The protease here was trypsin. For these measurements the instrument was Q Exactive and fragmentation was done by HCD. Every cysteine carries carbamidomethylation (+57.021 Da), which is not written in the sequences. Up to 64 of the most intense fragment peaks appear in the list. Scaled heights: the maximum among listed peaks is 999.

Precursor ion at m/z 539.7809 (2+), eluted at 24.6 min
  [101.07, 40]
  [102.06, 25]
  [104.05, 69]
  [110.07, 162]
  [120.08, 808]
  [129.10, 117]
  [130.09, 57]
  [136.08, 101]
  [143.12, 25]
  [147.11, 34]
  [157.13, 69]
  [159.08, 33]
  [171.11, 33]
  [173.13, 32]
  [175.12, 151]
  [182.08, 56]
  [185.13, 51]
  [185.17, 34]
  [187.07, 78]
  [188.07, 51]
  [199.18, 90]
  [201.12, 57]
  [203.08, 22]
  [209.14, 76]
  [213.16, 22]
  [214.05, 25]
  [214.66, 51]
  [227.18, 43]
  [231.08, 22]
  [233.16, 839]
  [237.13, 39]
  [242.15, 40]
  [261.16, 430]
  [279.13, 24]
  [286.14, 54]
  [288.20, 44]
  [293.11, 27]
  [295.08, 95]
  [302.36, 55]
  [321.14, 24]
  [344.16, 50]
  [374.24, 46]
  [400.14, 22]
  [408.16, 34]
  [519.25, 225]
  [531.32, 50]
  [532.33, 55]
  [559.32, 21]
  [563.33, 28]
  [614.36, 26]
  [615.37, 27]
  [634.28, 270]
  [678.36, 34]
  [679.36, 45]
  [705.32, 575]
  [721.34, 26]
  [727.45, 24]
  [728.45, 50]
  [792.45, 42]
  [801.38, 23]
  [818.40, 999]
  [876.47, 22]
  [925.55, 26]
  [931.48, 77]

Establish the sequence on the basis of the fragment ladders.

For the precursor at m/z 539.7809 in charge state 2+, the neutral mass is 1077.547 Da.

Starting from water plus a proton (19.018), the y series reads from the C-terminus:
y1 175.12: +156.10 = R
y? 519.25: +344.13 = residues left unassigned
y? 634.28: +115.03 = D
y? 705.32: +71.04 = A
y? 818.40: +113.08 = L/I
y? 931.48: +113.08 = L/I
MH+ - last y ion: 147.07 = F

b fragments, read from the N-terminus, starting with one proton (1.007):
b2 261.16: +260.15 = possibly F + L/I (order not shown)
b3 374.24: +113.08 = L/I

From these steps alone: FLLAD[344.13 Da]R. L = Leu or Ile.

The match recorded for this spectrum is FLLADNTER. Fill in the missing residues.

Gap 344.13 -> NTE (344.133)
Peptide mass: 1077.545 Da (calculated).

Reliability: 99%
Annotated peaks:
102.06	imm E
120.08	imm F
157.13	LA-CO internal
159.08	AD-CO internal
175.12	y1
185.13	LA internal
187.07	AD internal
199.18	LL-CO internal
227.18	LL internal
233.16	a2
261.16	b2
374.24	b3
519.25	y4
634.28	y5
705.32	y6
801.38	y7-NH3
818.40	y7
931.48	y8